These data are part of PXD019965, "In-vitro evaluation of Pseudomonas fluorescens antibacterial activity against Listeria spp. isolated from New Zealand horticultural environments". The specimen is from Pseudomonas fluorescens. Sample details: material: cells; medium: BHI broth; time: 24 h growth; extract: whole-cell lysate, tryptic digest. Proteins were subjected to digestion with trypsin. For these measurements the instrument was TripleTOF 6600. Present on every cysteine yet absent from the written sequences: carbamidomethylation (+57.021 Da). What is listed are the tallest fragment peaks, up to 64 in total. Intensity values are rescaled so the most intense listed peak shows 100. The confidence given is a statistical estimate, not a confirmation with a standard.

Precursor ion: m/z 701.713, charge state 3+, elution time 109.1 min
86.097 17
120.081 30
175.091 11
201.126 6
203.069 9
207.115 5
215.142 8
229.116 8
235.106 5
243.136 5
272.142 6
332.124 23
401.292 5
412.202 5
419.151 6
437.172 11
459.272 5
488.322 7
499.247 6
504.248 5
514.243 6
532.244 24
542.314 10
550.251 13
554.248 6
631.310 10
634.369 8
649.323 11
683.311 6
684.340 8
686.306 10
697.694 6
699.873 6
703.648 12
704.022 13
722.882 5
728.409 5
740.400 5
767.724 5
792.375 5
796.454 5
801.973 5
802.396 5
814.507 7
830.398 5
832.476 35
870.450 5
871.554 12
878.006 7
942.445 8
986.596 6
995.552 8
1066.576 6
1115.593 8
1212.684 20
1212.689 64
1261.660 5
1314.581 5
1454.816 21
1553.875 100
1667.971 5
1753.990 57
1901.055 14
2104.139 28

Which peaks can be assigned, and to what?
871.554 y8, 986.596 y9, 1212.684 y11, 1454.816 y13, 1553.875 y14, 1753.990 y16, 1901.055 y17, 203.069 b2, 437.172 b4, 550.251 b5, 649.323 b6, 830.398 b15(2+), 201.126 y2-NH3, 332.124 b3-H2O, 419.151 b4-H2O, 532.244 b5-H2O, 631.310 b6-H2O, 207.115 internal SF-CO, 229.116 internal VE, 235.106 internal SF, 243.136 internal EL, 86.097 immonium L/I, 120.081 immonium F

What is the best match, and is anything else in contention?
1) DSFSLVELPEDGLEKLLAK - 99%

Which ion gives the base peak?
The m/z 1553.875 peak is y14, meaning the last 14 residues (VELPEDGLEKLLAK), charge 1+.

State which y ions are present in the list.
y8, y9, y11, y13, y14, y16 and y17.

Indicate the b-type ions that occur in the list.
b2, b4, b5, b6 and b15.

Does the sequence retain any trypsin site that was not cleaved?
The enzyme failed to cut after K15, giving a count of 1.